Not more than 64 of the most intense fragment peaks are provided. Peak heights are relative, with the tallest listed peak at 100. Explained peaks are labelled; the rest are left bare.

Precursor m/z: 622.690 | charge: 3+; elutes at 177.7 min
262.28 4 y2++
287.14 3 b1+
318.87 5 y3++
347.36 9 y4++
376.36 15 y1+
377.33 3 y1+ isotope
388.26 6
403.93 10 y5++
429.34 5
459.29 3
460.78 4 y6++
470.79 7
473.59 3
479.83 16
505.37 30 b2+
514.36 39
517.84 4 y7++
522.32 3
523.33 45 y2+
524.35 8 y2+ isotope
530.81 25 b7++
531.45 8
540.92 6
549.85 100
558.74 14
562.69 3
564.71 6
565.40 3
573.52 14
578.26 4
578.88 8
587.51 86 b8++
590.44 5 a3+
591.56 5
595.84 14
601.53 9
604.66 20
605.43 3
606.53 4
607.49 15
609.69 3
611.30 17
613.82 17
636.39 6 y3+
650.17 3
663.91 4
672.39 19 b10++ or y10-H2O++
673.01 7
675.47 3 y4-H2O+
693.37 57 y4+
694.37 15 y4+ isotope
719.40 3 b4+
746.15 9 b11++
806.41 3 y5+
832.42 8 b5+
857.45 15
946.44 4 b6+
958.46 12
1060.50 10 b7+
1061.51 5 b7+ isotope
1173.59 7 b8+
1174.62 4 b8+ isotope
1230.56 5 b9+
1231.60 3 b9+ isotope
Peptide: [+229.1629]-GW[+31.9898]LTINNIGIM[+15.9949]K[+229.1629]
Posterior probability: 90%
Chemical formula: C78[13C]8H142N18[15N]2O23S
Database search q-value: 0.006
Residues the ladder does not order: L3-T4

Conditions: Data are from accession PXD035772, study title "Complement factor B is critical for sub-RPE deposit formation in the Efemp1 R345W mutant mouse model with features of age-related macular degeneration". The sample analysed here came from Mus musculus. Digestion: trypsin. Which instrument and fragmentation? Orbitrap Fusion Lumos and CID. Low-resolution MS/MS; allow 0.5 m/z on fragment masses.